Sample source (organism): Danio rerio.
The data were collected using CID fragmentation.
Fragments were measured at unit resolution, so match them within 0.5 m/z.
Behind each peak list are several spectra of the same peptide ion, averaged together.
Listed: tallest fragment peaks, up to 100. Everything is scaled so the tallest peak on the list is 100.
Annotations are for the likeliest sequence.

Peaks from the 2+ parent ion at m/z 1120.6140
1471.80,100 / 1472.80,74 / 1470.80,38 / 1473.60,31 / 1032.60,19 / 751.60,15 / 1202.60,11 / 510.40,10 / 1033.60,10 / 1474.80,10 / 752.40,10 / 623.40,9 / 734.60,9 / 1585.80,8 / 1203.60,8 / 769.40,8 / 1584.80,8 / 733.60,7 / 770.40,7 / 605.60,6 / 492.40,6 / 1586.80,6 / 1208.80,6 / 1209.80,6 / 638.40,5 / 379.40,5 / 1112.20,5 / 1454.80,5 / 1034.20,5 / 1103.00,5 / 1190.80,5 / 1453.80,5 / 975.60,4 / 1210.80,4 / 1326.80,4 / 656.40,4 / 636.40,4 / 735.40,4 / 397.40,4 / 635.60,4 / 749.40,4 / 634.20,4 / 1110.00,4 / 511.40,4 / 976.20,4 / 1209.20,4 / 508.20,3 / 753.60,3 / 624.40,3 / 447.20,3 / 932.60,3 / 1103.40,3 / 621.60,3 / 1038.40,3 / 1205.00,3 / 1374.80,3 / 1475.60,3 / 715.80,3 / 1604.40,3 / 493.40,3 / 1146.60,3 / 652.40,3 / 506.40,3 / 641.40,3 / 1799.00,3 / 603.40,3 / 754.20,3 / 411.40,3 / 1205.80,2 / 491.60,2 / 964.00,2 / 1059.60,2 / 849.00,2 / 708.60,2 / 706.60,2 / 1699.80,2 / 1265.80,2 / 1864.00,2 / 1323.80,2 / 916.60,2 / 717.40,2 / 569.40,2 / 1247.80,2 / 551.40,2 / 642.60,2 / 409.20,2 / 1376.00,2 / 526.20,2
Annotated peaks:
y(6): 636.40
y(7) +I: 749.40
y(9) +PE: 975.60
y(10) +G: 1032.60
y(12) +GI: 1202.60
y(14) +GD: 1374.80
y(15) +P: 1471.80
y(16) +I: 1584.80
y(18) +TL: 1799.00
b(6): 656.40
b(7) +I: 769.40
b(12): 1208.80
b(13) +G: 1265.80
b(19): 1864.00
y(15)-H2O: 1453.80
y(15)-NH3: 1454.80
b(5)-NH3: 526.20
b(6)-H2O: 638.40
b(7)-H2O: 751.60
b(12)-H2O: 1190.80
b(13)-H2O: 1247.80
y(10) isotope: 1033.60
y(12) isotope: 1203.60
y(14) isotope: 1376.00
y(15) isotope: 1472.80
y(16) isotope: 1585.80
Suggested sequence: IQTVTLIPGDGIGPEISTAVMK, probability 99%
Mods: none; Molecular formula: C99H170N24O32S; Matched intensity: 51%; Order not fixed by the main ion series: I1-V4, T5-L6, G9-D10, G11-I12, P14-E15, S17-A19, V20-K22